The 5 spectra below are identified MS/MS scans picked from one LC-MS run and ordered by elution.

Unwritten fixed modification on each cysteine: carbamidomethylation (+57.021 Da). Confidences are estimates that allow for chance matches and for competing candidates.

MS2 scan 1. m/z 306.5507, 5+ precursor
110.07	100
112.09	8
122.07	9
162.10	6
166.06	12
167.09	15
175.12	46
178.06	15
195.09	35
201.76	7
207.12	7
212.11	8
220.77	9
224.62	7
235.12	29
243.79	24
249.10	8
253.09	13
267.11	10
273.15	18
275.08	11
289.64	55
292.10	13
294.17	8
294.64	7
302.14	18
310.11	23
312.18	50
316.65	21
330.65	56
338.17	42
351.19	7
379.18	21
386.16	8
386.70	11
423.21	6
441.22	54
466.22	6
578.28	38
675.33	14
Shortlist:
#1 GHDHRGPPPHEHR (confident)
PTMs: none
Precursor error: -1.4 ppm
Neutral mass: 1527.717 Da
Peak assignments: y1 (175.12), y2 (312.18), y3 (441.22), y4 (578.28), y4(2+) (289.64), y5 (675.33), y5(2+) (338.17), y6(2+) (386.70), b2 (195.09), b3 (310.11), b5(2+) (302.14), b5(3+) (201.76), b6(2+) (330.65), b6(3+) (220.77), b7(2+) (379.18), y2-H2O (294.17), y3-H2O (423.21), y3-H2O(2+) (212.11), b3-H2O (292.10), a2 (167.09), int PH-CO (207.12), int PH (235.12), int HE-H2O (249.10), int HD (253.09), int HE (267.11), int HRG (351.19), int DHRG (466.22), immonium H (110.07), immonium R-NH3 (112.09)

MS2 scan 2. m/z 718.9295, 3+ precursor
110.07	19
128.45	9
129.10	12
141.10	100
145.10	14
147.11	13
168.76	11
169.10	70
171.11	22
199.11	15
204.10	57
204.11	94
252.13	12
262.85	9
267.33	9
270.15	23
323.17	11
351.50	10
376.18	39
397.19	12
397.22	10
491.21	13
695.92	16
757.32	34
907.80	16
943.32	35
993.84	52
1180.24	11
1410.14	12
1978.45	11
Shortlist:
#1 APTADDDDDDHDDHEDNDK (fairly confident)
PTMs: none
Precursor error: +6.4 ppm
Neutral mass: 2153.767 Da
Peak assignments: y1 (147.11), y3 (376.18), y4 (491.21), y6 (757.32), y15(2+) (907.80), y16(2+) (943.32), y17(2+) (993.84), b2 (169.10), b3 (270.15), y1-H2O (129.10), b3-H2O (252.13), b4-H2O (323.17), a2 (141.10), int PT-CO (171.11), int PT (199.11), immonium H (110.07)

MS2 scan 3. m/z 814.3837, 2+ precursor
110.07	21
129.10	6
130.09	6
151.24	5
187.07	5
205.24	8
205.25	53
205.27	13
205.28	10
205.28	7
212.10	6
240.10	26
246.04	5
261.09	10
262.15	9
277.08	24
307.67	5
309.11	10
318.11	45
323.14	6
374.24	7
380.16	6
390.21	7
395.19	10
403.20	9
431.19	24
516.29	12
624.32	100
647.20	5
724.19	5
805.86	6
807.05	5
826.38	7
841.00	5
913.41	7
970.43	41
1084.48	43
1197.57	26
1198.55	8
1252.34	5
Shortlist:
#1 MEGLLNGSSDPHQSR (confident)
PTMs: none
Precursor error: +6.6 ppm
Neutral mass: 1626.753 Da
Peak assignments: y2 (262.15), y3 (390.21), y5 (624.32), y7 (826.38), y8 (913.41), y9 (970.43), y10 (1084.48), y11 (1197.57), b2 (261.09), b3 (318.11), b4 (431.19), a4 (403.20), precursor-NH3(2+) (805.86), int EG (187.07), immonium H (110.07)

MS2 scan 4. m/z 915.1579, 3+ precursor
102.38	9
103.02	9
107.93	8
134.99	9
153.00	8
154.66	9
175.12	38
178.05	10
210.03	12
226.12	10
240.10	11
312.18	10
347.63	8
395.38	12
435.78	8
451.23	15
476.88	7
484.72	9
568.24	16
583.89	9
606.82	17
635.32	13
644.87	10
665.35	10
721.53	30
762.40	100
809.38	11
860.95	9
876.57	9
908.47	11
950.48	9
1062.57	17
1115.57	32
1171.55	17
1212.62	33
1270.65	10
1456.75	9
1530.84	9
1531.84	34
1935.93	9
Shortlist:
#1 GALRPGNGPEILLGQGPPQQPPQQHR selected as M+1 (fairly confident)
PTMs: none
Neutral mass: 2742.452 Da (M+1 peak)
Peak assignments: y1 (175.12), y2 (312.18), y5 (665.35), y6 (762.40), y9 (1115.57), y10 (1212.62), y10(2+) (606.82), y11(2+) (635.32), b11 (1062.57), b13(2+) (644.87), b16 (1530.84), int PQ (226.12), int PPQQ (451.23), b16 13C (1531.84)

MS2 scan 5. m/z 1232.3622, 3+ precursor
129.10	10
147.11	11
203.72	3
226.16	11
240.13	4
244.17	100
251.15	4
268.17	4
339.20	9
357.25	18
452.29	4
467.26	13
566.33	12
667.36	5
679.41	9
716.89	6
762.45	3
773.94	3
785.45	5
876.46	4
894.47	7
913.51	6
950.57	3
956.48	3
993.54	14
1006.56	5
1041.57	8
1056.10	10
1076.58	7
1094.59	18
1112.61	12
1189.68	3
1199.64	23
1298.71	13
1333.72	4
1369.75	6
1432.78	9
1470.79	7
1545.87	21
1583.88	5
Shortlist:
#1 IHPSTASTVVTPAAVLPGLAQVITAVSAQQNSNLIPK selected as M+1 (fairly confident)
PTMs: none
Neutral mass: 3694.065 Da (M+1 peak)
Peak assignments: y1 (147.11), y2 (244.17), y3 (357.25), y7 (785.45), y8 (913.51), y9 (1041.57), y10 (1112.61), y11 (1199.64), y12 (1298.71), y13 (1369.75), y14 (1470.79), y15 (1583.88), b2 (251.15), b9 (894.47), b10 (993.54), b11 (1094.59), b14 (1333.72), b14(2+) (667.36), b15 (1432.78), b15(2+) (716.89), b16 (1545.87), b21(2+) (1006.56), b22(2+) (1056.10), y1-H2O (129.10), y2-H2O (226.16), b9-H2O (876.46), b11-H2O (1076.58), b25-H2O(2+) (1189.68), int PAA (240.13), int LPG (268.17), int PAAV (339.20), int PAAVL (452.29), int PGLAQ (467.26), int PGLAQV (566.33)

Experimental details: Organism: Homo sapiens. The sample: strain: U2OS; material: cells; method: Q Exactive HF. Digested with trypsin. Peptides were fragmented with HCD.